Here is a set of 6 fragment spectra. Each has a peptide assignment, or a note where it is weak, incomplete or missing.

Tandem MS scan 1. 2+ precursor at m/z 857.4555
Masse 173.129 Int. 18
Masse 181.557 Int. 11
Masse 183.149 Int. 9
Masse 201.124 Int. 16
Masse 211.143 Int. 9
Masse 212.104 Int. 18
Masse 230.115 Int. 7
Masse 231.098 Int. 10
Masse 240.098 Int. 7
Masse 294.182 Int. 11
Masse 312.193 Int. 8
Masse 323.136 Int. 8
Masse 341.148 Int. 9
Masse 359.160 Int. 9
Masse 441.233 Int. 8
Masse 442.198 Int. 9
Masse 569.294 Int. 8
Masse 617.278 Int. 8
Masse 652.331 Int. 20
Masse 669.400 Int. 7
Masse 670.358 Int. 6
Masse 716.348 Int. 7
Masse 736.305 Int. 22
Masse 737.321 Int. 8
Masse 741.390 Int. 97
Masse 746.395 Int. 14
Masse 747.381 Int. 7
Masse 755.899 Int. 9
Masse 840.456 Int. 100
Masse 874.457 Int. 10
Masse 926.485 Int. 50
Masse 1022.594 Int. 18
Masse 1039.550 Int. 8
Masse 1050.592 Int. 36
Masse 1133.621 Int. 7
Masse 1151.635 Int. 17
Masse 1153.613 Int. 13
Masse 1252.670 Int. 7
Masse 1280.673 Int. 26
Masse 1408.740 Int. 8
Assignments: [(874.457, "y8"), (741.390, "b7"), (840.456, "b8"), (1050.592, "b10"), (1151.635, "b11"), (1280.673, "b12"), (1408.740, "b13"), (1133.621, "b11-18"), (746.395, "b14-18(2+)"), (1022.594, "a10"), (173.129, "int. TV-28"), (183.149, "int. PL-28"), (201.124, "int. TV"), (211.143, "int. PL"), (212.104, "int. QT-18"), (230.115, "int. QT"), (231.098, "int. TE"), (294.182, "int. PLT-18"), (312.193, "int. PLT"), (441.233, "int. PLTE"), (569.294, "int. PLTEQ")]
Best hit: VALRGEDVPLTEQTVS
How sure: 90%
Runners-up: none found

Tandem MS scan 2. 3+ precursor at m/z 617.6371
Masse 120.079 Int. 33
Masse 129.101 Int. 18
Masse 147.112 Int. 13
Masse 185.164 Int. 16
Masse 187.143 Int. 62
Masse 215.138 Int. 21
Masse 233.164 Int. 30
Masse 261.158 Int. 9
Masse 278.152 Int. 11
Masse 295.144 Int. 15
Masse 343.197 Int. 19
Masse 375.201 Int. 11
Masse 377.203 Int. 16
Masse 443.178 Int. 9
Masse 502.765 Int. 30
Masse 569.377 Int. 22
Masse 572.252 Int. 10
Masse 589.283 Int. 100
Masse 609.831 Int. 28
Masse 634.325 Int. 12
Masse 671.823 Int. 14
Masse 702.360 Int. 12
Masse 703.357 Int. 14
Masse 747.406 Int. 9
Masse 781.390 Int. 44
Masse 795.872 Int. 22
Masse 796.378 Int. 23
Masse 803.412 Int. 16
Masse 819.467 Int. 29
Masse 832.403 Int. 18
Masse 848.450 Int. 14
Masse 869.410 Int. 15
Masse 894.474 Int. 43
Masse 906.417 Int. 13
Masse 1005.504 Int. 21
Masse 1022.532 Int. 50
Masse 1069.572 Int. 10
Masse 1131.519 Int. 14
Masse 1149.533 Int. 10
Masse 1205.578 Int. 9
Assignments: [(147.112, "y1"), (377.203, "y3"), (589.283, "y5"), (295.144, "y5(2+)"), (702.360, "y6"), (803.412, "y7"), (906.417, "y8"), (1205.578, "y11"), (671.823, "y12(2+)"), (795.872, "y14(2+)"), (869.410, "y15(2+)"), (261.158, "b2"), (832.403, "b7"), (1149.533, "b10"), (129.101, "y1-18"), (572.252, "y5-17"), (1131.519, "b10-18"), (233.164, "a2"), (187.143, "int. TL-28"), (215.138, "int. TL"), (443.178, "int. PDTE"), (120.079, "Imm-F"), (796.378, "y14(2+) isotope")]
Best hit: LFTFHADICTLPDTEK
How sure: 99%
Runners-up: none found

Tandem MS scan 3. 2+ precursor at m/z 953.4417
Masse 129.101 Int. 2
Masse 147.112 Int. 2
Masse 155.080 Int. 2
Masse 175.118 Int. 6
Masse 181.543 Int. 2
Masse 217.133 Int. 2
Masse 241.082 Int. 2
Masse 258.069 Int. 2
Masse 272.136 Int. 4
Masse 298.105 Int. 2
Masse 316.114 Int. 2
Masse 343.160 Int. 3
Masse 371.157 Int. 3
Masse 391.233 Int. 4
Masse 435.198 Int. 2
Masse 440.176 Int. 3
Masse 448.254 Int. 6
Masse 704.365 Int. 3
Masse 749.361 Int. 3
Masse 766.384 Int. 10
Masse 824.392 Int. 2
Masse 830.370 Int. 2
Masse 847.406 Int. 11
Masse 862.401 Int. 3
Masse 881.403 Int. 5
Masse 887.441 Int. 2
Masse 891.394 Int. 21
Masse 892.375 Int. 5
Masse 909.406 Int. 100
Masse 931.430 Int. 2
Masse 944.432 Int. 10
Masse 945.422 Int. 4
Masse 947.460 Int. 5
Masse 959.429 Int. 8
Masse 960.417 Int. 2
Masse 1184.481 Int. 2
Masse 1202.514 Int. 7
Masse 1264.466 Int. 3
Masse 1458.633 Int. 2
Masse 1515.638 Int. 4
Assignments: [(147.112, "y1"), (391.233, "y3"), (448.254, "y4"), (704.365, "y6"), (947.460, "y8"), (824.392, "y14(2+)"), (316.114, "b3"), (959.429, "b8"), (1202.514, "b10"), (1458.633, "b12"), (1515.638, "b13"), (129.101, "y1-18"), (241.082, "b2-18"), (298.105, "b3-18"), (1184.481, "b10-18"), (931.430, "a8"), (944.432, "prec-18(2+)")]
Best hit: EEGLVC(+57.02)RN(+0.98)QDQQGPFK
How sure: 90%
Runners-up: none found

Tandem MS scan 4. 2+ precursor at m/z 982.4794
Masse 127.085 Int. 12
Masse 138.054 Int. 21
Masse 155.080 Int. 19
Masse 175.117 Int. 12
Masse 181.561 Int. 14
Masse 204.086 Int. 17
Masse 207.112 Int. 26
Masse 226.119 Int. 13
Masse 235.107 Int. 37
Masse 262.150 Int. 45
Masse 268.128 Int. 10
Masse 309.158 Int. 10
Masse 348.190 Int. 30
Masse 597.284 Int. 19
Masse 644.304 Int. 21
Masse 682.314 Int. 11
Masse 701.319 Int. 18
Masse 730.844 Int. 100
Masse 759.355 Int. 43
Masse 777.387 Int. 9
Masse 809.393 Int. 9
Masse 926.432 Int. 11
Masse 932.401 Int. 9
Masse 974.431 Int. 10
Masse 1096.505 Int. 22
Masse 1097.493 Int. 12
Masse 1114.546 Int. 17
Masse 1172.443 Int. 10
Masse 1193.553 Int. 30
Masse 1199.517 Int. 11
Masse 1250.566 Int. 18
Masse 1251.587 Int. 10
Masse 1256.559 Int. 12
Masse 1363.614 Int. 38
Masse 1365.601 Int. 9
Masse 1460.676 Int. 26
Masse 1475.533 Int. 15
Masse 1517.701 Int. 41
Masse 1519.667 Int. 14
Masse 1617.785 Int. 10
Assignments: [(175.117, "y1"), (262.150, "y2"), (644.304, "y6"), (701.319, "y7"), (926.432, "y9"), (1096.505, "y11"), (1193.553, "y12"), (597.284, "y12(2+)"), (1250.566, "y13"), (1363.614, "y14"), (682.314, "y14(2+)"), (1460.676, "y15"), (730.844, "y15(2+)"), (1517.701, "y16"), (759.355, "y16(2+)"), (235.107, "b2"), (348.190, "b3"), (207.112, "a2"), (127.085, "int. GP-28"), (155.080, "int. GP"), (226.119, "int. PQ"), (268.128, "int. GPP(+15.99)")]
Best hit: SFIVGPP(+15.99)GPP(+15.99)GPQGPP(+15.99)GDSR
How sure: 70%
Runners-up: none found

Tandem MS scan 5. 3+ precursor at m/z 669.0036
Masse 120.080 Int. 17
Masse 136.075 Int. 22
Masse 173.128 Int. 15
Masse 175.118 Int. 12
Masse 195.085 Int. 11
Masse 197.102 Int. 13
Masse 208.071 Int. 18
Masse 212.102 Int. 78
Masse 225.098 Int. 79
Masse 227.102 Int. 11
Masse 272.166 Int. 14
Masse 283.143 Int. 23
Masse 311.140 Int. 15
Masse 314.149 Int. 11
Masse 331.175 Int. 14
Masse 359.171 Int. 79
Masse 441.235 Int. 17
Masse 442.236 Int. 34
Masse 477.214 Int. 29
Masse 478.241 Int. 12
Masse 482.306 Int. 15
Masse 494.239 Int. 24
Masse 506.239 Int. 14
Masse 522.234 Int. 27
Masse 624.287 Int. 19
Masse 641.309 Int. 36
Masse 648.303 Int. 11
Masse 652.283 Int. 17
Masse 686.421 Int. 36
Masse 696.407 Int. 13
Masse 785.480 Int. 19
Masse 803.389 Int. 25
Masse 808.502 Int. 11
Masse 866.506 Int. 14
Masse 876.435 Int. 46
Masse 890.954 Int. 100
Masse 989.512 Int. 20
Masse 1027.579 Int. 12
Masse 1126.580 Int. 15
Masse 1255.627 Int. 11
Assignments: [(175.118, "y1"), (876.435, "y8"), (989.512, "y9"), (1126.580, "y10"), (1255.627, "y11"), (890.954, "y16(2+)"), (225.098, "b2"), (197.102, "a2")]
Best hit: SHPEVSIEHLGQVVQCSR
How sure: 90%
Runners-up: none found

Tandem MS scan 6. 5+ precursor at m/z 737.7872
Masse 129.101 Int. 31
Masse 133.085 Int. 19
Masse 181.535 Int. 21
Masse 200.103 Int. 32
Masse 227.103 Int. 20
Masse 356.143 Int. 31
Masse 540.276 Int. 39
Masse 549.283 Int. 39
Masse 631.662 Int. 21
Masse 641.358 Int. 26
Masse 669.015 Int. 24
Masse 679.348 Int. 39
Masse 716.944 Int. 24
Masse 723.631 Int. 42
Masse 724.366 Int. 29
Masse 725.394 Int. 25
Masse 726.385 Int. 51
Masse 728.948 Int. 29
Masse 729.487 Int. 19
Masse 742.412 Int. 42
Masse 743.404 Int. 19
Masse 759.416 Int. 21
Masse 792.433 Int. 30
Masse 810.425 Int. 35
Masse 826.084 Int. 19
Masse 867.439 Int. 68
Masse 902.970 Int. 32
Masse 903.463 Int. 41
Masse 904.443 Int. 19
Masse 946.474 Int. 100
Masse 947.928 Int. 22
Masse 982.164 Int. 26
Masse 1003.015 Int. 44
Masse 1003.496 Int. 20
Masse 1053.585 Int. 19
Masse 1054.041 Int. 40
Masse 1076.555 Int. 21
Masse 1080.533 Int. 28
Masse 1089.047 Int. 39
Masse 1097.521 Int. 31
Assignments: [(679.348, "y6"), (792.433, "y7"), (810.425, "y15(2+)"), (867.439, "y16(2+)"), (902.970, "y17(2+)"), (946.474, "y18(2+)"), (1003.015, "y19(2+)"), (669.015, "y19(3+)"), (1089.047, "y21(2+)"), (726.385, "y21(3+)"), (641.358, "b6"), (742.412, "b7"), (549.283, "b10(2+)"), (129.101, "y1-18"), (1003.496, "y9-17"), (725.394, "b7-17"), (1080.533, "b10-17"), (540.276, "b10-18(2+)"), (200.103, "int. AQ"), (227.103, "int. PE")]
Best hit: QSKPVTTPEEIAQVATISANGDKEIGN(+0.98)IISDAMKK
How sure: 30%
Runners-up: QSKPVTTPEEIAQVATISAN(+0.98)GDKEIGNIISDAMKK, probability 30%

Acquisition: In terms of species, the sample is from Homo sapiens. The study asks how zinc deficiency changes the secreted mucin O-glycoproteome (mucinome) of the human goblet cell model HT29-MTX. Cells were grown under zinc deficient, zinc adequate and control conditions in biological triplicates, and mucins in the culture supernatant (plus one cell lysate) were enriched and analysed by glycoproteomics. Digestion: trypsin. The fragmentation method was HCD, and the measurements were made on Orbitrap Eclipse.